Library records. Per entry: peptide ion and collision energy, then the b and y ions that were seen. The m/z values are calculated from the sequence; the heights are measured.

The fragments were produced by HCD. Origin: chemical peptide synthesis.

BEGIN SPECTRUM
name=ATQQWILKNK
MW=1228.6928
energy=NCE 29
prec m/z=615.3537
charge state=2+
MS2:
	147.113|330 "y1+"
	173.092|310 "b2+"
	261.156|889 "y2+"
	301.151|120 "b3+"
	389.251|709 "y3+"
	429.209|340 "b4+"
	502.335|849 "y4+"
	529.311|340 "y8++"
	579.835|460 "y9++"
	728.373|240 "b6+"
	801.498|999 "y6+"
	841.457|80 "b7+"
	929.557|559 "y7+"
	1057.615|290 "y8+"
	1083.595|120 "b9+"
END SPECTRUM

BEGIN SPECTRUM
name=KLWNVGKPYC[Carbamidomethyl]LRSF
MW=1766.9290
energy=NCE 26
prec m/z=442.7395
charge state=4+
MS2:
	166.086|260 "y1+"
	242.186|50 "b2+"
	253.118|40 "y2+"
	261.655|10 "y4++"
	271.658|30 "b4++"
	341.671|20 "y5++"
	409.219|210 "y3+"
	409.550|60 "y10+++"
	428.266|50 "b3+"
	471.729|280 "y7++"
	505.947|20 "b12+++"
	522.303|360 "y4+"
	534.957|10 "b13+++"
	542.309|310 "b4+"
	543.808|190 "b9++"
	564.287|999 "y9++"
	613.821|150 "y10++"
	623.824|20 "b10++"
	641.377|20 "b5+"
	670.843|20 "y11++"
	682.334|60 "y5+"
	845.397|20 "y6+"
	942.450|160 "y7+"
END SPECTRUM

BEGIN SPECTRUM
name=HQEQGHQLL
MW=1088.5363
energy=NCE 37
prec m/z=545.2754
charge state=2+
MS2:
	132.102|140 "y1+"
	245.186|80 "y2+"
	266.125|659 "b2+"
	359.157|709 "b6++"
	373.245|30 "y3+"
	395.167|120 "b3+"
	423.186|999 "b7++"
	479.728|60 "b8++"
	510.303|40 "y4+"
	523.226|120 "b4+"
	567.325|30 "y5+"
	580.247|839 "b5+"
	717.306|839 "b6+"
	824.426|30 "y7+"
	845.365|70 "b7+"
END SPECTRUM

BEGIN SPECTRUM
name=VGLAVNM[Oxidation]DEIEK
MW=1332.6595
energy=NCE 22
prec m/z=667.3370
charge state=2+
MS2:
	147.113|143 "y1+"
	270.181|357 "b3+"
	276.155|143 "y2+"
	341.218|571 "b4+"
	389.239|71 "y3+"
	440.287|357 "b5+"
	532.750|214 "y9++"
	589.292|428 "y10++"
	617.803|214 "y11++"
	633.309|71 "y5+"
	780.344|143 "y6+"
	894.387|999 "y7+"
	993.456|642 "y8+"
	1064.493|500 "y9+"
END SPECTRUM

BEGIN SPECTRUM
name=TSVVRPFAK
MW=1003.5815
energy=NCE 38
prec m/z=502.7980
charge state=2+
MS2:
	147.113|999 "y1+"
	189.087|310 "b2+"
	218.150|240 "y2+"
	288.155|40 "b3+"
	365.218|50 "y3+"
	408.758|130 "y7++"
	452.274|150 "y8++"
	462.271|330 "y4+"
	543.325|180 "b5+"
	618.372|240 "y5+"
	640.378|40 "b6+"
	717.441|909 "y6+"
	787.446|130 "b7+"
	816.509|809 "y7+"
	858.483|130 "b8+"
	903.541|490 "y8+"
END SPECTRUM

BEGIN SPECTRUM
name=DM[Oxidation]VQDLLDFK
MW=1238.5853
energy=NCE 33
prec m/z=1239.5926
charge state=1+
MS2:
	147.113|200 "y1+"
	263.070|999 "b2+"
	294.181|969 "y2+"
	362.138|649 "b3+"
	409.208|589 "y3+"
	490.197|360 "b4+"
	522.292|879 "y4+"
	605.224|919 "b5+"
	635.376|789 "y5+"
	718.308|579 "b6+"
	750.403|619 "y6+"
	831.392|150 "b7+"
	878.462|390 "y7+"
	977.530|180 "y8+"
END SPECTRUM

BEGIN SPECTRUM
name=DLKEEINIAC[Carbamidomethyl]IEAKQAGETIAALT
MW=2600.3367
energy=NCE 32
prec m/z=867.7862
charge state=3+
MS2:
	120.066|226 "y1+"
	229.118|266 "b2+"
	233.150|706 "y2+"
	357.213|240 "b3+"
	375.224|146 "y4+"
	421.716|160 "b7++"
	478.258|426 "b8++"
	486.256|253 "b4+"
	513.777|266 "b9++"
	593.792|160 "b10++"
	615.298|506 "b5+"
	728.383|666 "b6+"
	842.425|333 "b7+"
	913.969|320 "b16++"
	942.480|186 "b17++"
	955.509|546 "b8+"
	1007.002|559 "b18++"
	1026.547|400 "b9+"
	1057.525|999 "b19++"
	1149.586|186 "b21++"
	1186.577|200 "b10+"
END SPECTRUM

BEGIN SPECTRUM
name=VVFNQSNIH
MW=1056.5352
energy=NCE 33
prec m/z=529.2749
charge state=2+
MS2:
	156.077|519 "y1+"
	199.144|669 "b2+"
	269.161|170 "y2+"
	346.213|40 "b3+"
	383.204|150 "y3+"
	430.206|120 "y7++"
	460.255|20 "b4+"
	470.236|430 "y4+"
	598.294|250 "y5+"
	712.337|509 "y6+"
	789.389|30 "b7+"
	859.406|999 "y7+"
	958.474|80 "y8+"
END SPECTRUM

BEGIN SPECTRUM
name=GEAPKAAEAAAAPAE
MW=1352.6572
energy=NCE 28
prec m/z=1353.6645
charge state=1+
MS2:
	316.150|20 "y3+"
	483.256|10 "b5+"
	554.293|80 "b6+"
	625.330|90 "b7+"
	754.373|80 "b8+"
	825.410|110 "b9+"
	896.447|190 "b10+"
	967.484|330 "b11+"
	1038.521|999 "b12+"
	1096.563|50 "y12+"
	1135.574|20 "b13+"
	1167.600|30 "y13+"
	1206.611|50 "b14+"
END SPECTRUM

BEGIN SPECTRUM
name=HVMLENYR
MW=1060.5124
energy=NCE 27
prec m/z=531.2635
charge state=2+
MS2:
	175.119|70 "y1+"
	237.135|509 "b2+"
	368.175|50 "b3+"
	452.225|40 "y3+"
	481.259|20 "b4+"
	581.268|60 "y4+"
	694.352|160 "y5+"
	825.392|999 "y6+"
	924.461|350 "y7+"
END SPECTRUM